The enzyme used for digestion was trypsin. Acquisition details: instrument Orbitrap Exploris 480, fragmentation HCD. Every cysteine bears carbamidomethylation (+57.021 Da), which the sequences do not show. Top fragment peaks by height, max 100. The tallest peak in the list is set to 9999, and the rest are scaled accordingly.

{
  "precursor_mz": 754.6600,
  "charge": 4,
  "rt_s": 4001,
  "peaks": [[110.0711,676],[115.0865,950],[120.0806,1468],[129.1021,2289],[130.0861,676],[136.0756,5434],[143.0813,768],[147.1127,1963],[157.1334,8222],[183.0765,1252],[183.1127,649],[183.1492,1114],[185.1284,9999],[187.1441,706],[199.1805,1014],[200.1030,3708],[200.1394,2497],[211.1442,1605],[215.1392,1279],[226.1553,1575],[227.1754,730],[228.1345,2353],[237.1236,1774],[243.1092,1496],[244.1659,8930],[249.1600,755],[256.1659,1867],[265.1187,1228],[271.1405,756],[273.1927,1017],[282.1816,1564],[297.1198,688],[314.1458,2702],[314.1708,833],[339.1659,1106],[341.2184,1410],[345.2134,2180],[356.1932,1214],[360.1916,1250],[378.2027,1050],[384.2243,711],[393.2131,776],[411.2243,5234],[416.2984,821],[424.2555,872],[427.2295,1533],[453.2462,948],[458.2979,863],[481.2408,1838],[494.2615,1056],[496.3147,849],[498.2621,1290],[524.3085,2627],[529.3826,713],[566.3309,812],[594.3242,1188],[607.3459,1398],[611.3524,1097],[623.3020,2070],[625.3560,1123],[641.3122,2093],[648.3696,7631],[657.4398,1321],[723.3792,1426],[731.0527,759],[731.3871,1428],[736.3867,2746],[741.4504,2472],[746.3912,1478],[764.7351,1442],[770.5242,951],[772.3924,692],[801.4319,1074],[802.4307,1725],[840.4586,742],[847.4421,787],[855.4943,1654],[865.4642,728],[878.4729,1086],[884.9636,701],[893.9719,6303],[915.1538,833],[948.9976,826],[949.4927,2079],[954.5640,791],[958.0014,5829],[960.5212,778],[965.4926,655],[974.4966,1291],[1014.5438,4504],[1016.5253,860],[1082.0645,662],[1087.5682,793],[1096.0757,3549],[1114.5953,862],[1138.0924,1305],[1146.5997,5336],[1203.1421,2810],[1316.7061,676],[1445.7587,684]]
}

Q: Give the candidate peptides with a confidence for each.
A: LAAQNLLTYLQGQRPPHCVNPSVLTPK
Confidence: 99%

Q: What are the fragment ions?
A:
| m/z | ion |
|---|---|
| 110.0711 | Imm-H |
| 115.0865 | int AA-CO |
| 129.1021 | y1-H2O |
| 130.0861 | y1-NH3 |
| 136.0756 | Imm-Y |
| 143.0813 | int AA |
| 147.1127 | y1 |
| 157.1334 | a2 |
| 185.1284 | b2 |
| 187.1441 | int LT-CO |
| 199.1805 | int LL-CO |
| 200.1030 | int AQ |
| 200.1394 | int NL-CO |
| 215.1392 | int LT |
| 226.1553 | y2-H2O |
| 227.1754 | int LL |
| 228.1345 | int NL |
| 237.1236 | int TY-CO |
| 243.1092 | int QN |
| 244.1659 | y2 |
| 256.1659 | b3 |
| 265.1187 | int TY |
| 271.1405 | int AAQ |
| 314.1458 | int AQN |
| 341.2184 | int NLL |
| 345.2134 | y3 |
| 356.1932 | int QNL |
| 360.1916 | int LTY-H2O |
| 378.2027 | int LTY |
| 384.2243 | b4 |
| 427.2295 | int AQNL |
| 458.2979 | y4 |
| 481.2408 | b5-NH3 |
| 498.2621 | b5 |
| 594.3242 | b6-NH3 |
| 611.3524 | b6 |
| 723.3792 | y13^2+ |
| 731.0527 | y19^3+ |
| 731.3871 | y19^3+ iso1 |
| 741.4504 | y7 |
| 764.7351 | y20^3+ |
| 801.4319 | y14^2+ |
| 802.4307 | y21^3+ |
| 855.4943 | y8 |
| 865.4642 | y15^2+ |
| 884.9636 | y16-H2O^2+ |
| 893.9719 | y16^2+ |
| 948.9976 | y17-H2O^2+ |
| 949.4927 | y17-NH3^2+ |
| 954.5640 | y9 |
| 958.0014 | y17^2+ |
| 1014.5438 | y18^2+ |
| 1087.5682 | y19-NH3^2+ |
| 1096.0757 | y19^2+ |
| 1114.5953 | y10 |
| 1138.0924 | b20^2+ |
| 1146.5997 | y20^2+ |
| 1203.1421 | y21^2+ |
| 1316.7061 | y23^2+ |
| 1445.7587 | y13 |

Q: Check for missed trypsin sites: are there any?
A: The peptide contains none.

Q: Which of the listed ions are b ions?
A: b2, b3, b4, b5, b6 and b20.

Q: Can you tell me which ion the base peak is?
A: What appears at m/z 185.1284 is b2, namely the first 2 residues (LA), charge 1+.